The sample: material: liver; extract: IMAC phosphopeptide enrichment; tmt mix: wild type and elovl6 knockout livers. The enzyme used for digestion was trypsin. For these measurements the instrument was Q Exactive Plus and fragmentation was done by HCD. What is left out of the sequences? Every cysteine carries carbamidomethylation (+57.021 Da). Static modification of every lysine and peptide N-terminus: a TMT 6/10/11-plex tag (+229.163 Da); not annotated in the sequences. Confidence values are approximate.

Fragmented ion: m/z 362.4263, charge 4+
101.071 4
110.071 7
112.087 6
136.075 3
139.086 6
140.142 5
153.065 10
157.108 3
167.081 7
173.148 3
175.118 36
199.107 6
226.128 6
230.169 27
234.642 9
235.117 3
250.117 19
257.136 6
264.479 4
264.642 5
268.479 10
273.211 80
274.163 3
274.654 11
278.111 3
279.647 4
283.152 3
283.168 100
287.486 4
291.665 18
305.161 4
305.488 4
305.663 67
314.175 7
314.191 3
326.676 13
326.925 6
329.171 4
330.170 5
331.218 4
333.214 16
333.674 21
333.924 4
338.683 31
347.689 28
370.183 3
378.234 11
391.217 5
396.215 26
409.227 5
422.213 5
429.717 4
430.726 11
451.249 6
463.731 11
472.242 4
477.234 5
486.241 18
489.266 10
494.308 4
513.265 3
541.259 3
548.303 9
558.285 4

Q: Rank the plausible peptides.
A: MQS[Phospho]PEPHRR (secure)

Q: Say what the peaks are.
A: 175.12 = y(1), 331.22 = y(2), 234.64 = y(3)(2+), 283.17 = y(4)(2+), 347.69 = y(5)(2+), 396.22 = y(6)(2+), 264.48 = y(6)(3+), 489.27 = b(2), 157.11 = y(1)-H2O, 314.19 = y(2)-NH3, 451.25 = y(3)-NH3, 226.13 = y(3)-NH3(2+), 548.30 = y(4)-NH3, 274.65 = y(4)-NH3(2+), 338.68 = y(5)-H2O(2+), 430.73 = y(7)-H3PO4(2+), 472.24 = b(2)-NH3, 558.29 = b(3)-H3PO4, 333.21 = a(1), 235.12 = internal PH, 391.22 = internal PHR, 101.07 = Imm-Q, 110.07 = Imm-H, 112.09 = Imm-R-NH3, 230.17 = tag ion

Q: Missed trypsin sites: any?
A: Cleavage was missed after R8, for a total of 1.

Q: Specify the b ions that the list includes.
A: b2.

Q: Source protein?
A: Pre-mRNA-splicing factor 38A (prpf38a, Q6DHU4), residues 207 to 215.